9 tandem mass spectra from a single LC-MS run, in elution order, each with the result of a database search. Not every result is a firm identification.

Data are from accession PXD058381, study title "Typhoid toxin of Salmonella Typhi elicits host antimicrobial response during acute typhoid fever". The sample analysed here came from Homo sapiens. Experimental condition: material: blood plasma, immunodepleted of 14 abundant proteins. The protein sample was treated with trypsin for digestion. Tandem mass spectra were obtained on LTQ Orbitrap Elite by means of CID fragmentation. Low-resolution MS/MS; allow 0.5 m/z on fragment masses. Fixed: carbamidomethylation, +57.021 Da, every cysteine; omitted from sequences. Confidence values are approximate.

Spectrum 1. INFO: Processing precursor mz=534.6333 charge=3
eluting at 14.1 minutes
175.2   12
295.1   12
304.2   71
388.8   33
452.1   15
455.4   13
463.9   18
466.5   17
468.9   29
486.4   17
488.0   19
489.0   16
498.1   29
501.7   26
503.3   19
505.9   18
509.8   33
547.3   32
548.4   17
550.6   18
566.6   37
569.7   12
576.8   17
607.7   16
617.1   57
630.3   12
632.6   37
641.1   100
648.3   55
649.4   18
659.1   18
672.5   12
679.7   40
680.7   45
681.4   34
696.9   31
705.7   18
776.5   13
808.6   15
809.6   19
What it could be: {"QIKTLIEKTNEER": "99%"}
PTMs: none
Bond coverage: 9 of 12
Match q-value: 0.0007
Measured neutral mass: 1600.878 Da
Peak annotations: y1 (175.2) | y2 (304.2) | y6++ (388.8) | b8-H2O++ (468.9) | y8++ (509.8) | y4 (547.3) | y9++ (566.6) | y10++ (617.1) | y5-H2O (630.3) | b11-H2O++ (641.1) | y5 (648.3) | y5 isotope (649.4) | y11++ (680.7) | y6 (776.5)

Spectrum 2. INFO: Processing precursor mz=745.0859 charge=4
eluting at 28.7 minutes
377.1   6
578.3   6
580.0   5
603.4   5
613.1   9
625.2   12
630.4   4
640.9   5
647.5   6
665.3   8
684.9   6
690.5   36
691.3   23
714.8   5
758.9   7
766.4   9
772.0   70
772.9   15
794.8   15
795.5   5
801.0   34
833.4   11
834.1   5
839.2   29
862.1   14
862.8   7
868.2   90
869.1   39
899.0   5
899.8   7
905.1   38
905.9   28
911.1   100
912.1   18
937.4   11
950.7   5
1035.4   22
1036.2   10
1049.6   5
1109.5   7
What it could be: {"SCESNSPFPVHPGTAECCTKEGLERK": "90%"}
PTMs: only the fixed ones
Bond coverage: 7 of 25
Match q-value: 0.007
Measured neutral mass: 2976.314 Da
Peak annotations: b3 (377.1) | b5 (578.3) | y16+++ (625.2) | y10++ (640.9) | b6 (665.3) | y20+++ (772.0) | y21+++ (801.0) | y15++ or y23+++ (868.2) | y24+++ (911.1) | y16++ (937.4) | y18++ (1035.4)

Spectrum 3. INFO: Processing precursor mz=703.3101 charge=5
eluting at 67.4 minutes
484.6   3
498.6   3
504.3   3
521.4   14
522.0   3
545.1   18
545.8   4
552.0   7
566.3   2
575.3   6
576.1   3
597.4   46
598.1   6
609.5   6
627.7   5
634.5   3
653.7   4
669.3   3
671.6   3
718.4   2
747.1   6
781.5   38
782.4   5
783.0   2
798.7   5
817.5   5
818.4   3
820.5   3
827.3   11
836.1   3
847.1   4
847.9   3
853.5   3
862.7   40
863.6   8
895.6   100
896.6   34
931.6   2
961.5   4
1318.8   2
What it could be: {"GNEALVHHMEVFQCAPEMDSVPHFSGPCDSK": "90%"}
PTMs: only the fixed ones
Bond coverage: 3 of 30
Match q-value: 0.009
Measured neutral mass: 3511.514 Da
Peak annotations: y16+++ (597.4) | b13++ (747.1) | b22+++ or b14++ (827.3) | y15++ (847.1) | b15++ (862.7) | y16++ (895.6)

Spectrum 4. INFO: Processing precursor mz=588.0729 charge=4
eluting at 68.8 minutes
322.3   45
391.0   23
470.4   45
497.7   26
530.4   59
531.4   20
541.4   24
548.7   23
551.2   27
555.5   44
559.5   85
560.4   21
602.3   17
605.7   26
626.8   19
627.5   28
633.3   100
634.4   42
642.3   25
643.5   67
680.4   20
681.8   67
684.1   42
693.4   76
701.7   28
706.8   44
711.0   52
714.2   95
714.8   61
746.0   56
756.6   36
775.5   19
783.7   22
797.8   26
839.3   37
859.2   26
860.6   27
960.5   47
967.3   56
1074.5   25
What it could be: {"[Gln->pyro-Glu]-QVFLYPEKDEPTYILNIKR": "90%"}
PTMs: cyclisation to pyroglutamate on the N-terminus
Bond coverage: 8 of 18
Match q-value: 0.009
Measured neutral mass: 2348.262 Da
Peak annotations: y5++ (322.3) | y12+++ (497.7) | y4 (530.4) | y4 isotope (531.4) | y9++ (559.5) | y15+++ (627.5) | y5 (643.5) | y11++ (681.8) | y17+++ (714.2) | y6 (756.6) | b13++ (797.8) | b7 (860.6)

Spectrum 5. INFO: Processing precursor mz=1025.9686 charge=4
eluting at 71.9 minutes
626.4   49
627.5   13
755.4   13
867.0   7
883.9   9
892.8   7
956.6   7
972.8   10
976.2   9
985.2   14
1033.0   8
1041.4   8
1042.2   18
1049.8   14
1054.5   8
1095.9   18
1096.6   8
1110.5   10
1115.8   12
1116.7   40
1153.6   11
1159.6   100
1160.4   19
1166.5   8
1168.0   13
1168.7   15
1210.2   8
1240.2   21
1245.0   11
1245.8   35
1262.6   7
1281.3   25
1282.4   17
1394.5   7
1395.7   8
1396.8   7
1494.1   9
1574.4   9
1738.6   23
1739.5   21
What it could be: {"AHGEDDGEEILLDTQCQGLPRPEPQEACSLEPCPPR": "90%"}
PTMs: only the fixed ones
Bond coverage: 14 of 35
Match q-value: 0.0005
Measured neutral mass: 4099.845 Da
Peak annotations: y5 (626.4) | y5 isotope (627.5) | y6 (755.4) | b16++ (892.8) | b17++ (956.6) | b26+++ (972.8) | b18-H2O++ (976.2) | b18++ (985.2) | b19++ (1041.4) | b28+++ (1049.8) | y19++ (1095.9) | b30+++ (1116.7) | b11 (1166.5) | b21++ (1168.0) | b33+++ (1245.0) | b12-NH3 (1262.6) | b23++ (1281.3) | b13 (1394.5) | b13 isotope (1395.7) | b27++ (1494.1) | b31++ (1738.6)

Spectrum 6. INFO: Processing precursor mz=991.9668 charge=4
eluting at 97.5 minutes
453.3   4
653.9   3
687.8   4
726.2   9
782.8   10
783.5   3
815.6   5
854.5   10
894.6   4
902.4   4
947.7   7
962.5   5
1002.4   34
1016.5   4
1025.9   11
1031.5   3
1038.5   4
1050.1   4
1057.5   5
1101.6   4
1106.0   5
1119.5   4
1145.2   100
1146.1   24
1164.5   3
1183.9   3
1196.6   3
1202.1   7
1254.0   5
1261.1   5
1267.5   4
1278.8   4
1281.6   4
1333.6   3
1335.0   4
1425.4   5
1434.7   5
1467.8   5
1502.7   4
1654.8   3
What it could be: {"CSGTEASVVAPPPVVLLPDVETPSEEDCMFGNGKGYR": "60%", "anything else": "40%"}
Measured neutral mass: 3963.838 Da
Peak annotations: b15++ (726.2) | b16++ (782.8) | b10 (962.5) | y28+++ (1025.9) | a11 (1031.5) | y18++ (1038.5) | b24++ (1202.1)

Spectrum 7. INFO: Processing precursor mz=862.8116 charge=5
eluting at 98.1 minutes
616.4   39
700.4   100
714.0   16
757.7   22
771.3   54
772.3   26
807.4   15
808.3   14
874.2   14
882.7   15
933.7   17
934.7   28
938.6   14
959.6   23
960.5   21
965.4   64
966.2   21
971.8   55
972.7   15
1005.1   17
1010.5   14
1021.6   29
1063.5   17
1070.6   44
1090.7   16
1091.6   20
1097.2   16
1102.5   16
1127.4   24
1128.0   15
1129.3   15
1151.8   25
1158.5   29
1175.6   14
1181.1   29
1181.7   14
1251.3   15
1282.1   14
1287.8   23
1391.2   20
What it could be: {"YRLHDNQNGWSGDSAPVELILSDETLPAPEFSPEPESGR": "90%"}
PTMs: none
Bond coverage: 7 of 38
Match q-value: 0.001
Measured neutral mass: 4309.022 Da
Peak annotations: y11++ (616.4) | y13++ (700.4) | y7 (771.3) | y7 isotope (772.3) | b25+++ (933.7) | b19++ (1070.6) | b20++ (1127.4) | b31+++ (1151.8)

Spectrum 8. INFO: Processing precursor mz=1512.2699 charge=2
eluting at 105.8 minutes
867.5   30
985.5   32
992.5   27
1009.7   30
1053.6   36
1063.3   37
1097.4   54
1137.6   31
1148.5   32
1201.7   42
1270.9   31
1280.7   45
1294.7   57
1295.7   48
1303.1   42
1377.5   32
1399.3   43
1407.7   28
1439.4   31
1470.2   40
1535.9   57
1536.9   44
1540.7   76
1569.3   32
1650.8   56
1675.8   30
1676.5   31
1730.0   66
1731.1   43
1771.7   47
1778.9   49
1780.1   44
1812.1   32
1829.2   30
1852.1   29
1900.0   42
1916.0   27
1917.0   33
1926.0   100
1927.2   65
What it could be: {"SELTQQLNALFQDKLGEVNTYAGDLQK": "90%"}
PTMs: none
Bond coverage: 10 of 26
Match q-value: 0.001
Measured neutral mass: 3022.525 Da
Peak annotations: b9 (985.5) | y9-NH3 (992.5) | y9 (1009.7) | y12 (1294.7) | y12 isotope (1295.7) | y13 (1407.7) | b26++ (1439.4) | y14 (1535.9) | y14 isotope (1536.9) | y15 (1650.8) | b15 (1730.0) | b15 isotope (1731.1) | y16 (1778.9) | y16 isotope (1780.1) | b17 (1916.0) | b17 isotope (1917.0) | y17 (1926.0) | y17 isotope (1927.2)

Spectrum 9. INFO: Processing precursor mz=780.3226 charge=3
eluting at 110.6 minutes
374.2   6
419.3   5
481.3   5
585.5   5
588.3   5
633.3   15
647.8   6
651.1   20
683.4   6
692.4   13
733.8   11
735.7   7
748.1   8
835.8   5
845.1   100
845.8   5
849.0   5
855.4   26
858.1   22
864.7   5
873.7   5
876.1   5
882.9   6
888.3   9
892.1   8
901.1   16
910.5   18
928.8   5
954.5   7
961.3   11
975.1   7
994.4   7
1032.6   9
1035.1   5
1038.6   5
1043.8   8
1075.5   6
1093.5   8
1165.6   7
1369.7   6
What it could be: {"GDVFTMPEDEYTVYDDGEEK": "90%"}
PTMs: none
Bond coverage: 7 of 19
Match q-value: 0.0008
Measured neutral mass: 2337.946 Da
Peak annotations: b4 (419.3) | b6-H2O (633.3) | y6 (692.4) | b13-H2O++ (733.8) | y14++ (845.1) | y7 (855.4) | y15++ (910.5) | y8 (954.5) | y16++ (961.3) | b18++ (1032.6) | y9-NH3 (1038.6)